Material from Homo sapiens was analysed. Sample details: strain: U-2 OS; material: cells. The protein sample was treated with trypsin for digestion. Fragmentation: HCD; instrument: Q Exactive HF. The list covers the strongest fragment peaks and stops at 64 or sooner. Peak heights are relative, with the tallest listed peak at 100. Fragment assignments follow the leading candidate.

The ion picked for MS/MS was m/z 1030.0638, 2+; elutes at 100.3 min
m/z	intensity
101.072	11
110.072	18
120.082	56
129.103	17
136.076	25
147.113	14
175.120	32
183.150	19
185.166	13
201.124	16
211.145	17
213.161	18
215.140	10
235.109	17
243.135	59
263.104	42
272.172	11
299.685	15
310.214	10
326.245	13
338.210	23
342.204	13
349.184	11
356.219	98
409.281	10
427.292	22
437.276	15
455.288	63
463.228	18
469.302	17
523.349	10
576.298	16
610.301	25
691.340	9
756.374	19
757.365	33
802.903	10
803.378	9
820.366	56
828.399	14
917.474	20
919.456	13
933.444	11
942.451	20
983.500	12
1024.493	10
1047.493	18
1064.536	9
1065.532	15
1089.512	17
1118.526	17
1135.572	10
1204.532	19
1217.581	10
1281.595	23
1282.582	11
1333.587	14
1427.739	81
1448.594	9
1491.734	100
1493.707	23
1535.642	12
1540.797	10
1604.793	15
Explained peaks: 101.072 = Q immonium | 136.076 = Y immonium | 175.120 = y1+ | 183.150 = internal LP-CO | 185.166 = internal LV-CO | 211.145 = internal LP | 213.161 = internal LV | 215.140 = a2+ | 235.109 = internal YA | 243.135 = b2+ | 310.214 = internal VLP | 326.245 = internal LLV | 338.210 = b3-H2O+ | 356.219 = b3+ | 427.292 = a4+ | 437.276 = b4-H2O+ | 455.288 = b4+ | 820.366 = y7+ | 933.444 = y8+ | 983.500 = y9-CH4SO+ | 1047.493 = y9+ | 1118.526 = y10+ | 1281.595 = y11+ | 1427.739 = y13-CH4SO+ | 1491.734 = y13+
Peptide: ELLVLPIYANLPSDM(ox)QAR (probable, 90%)
PTMs: oxidation on M15
Formula: C92H151N23O28S
Calculated monoisotopic mass: 2058.0820 Da
Precursor mass error: +15.1 ppm
Explained intensity: 55%
Bond coverage: 10 of 17
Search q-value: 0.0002
Taxon: Homo sapiens
Residues the ladder does not order: E1-L2, P6-I7, P12-A17
Likely co-fragmented peptide: FDFDSDEDFNAFFNSSR, charge 2, m/z 1030.43; its peaks: 263.104 = b2+ | 349.184 = y3+ | 463.228 = y4+ | 610.301 = y5+ | 757.365 = y6+ | 828.399 = y7+ | 942.451 = y8+ | 1089.512 = y9+ | 1333.587 = y11+ | 1535.642 = y13+